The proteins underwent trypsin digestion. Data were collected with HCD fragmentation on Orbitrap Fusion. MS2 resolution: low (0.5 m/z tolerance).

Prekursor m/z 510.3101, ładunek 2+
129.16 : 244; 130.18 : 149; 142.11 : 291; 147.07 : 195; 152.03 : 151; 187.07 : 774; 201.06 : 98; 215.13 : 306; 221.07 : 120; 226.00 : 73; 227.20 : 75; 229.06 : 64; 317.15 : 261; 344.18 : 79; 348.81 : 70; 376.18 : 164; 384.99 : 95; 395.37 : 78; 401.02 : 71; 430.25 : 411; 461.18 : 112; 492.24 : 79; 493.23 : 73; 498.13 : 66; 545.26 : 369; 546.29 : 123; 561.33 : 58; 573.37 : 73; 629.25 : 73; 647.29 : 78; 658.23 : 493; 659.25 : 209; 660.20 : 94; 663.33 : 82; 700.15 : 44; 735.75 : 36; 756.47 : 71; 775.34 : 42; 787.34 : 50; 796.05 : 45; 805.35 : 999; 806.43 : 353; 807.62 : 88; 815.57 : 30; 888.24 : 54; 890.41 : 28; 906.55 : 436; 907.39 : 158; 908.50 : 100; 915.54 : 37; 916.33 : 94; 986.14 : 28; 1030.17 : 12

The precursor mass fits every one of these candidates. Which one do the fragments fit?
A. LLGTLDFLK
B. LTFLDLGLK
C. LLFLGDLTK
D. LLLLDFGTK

Answer: B

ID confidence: 99%
Interpreted peaks:
ion	m/z
y1	147.07
a2	187.07
b2	215.13
y3	317.15
b3-18	344.18
y4	430.25
y5	545.26
y5 M+1	546.29
y6	658.23
y6 M+1	659.25
y7-18	787.34
y7	805.35
y7 M+1	806.43
y8	906.55
y8 M+1	907.39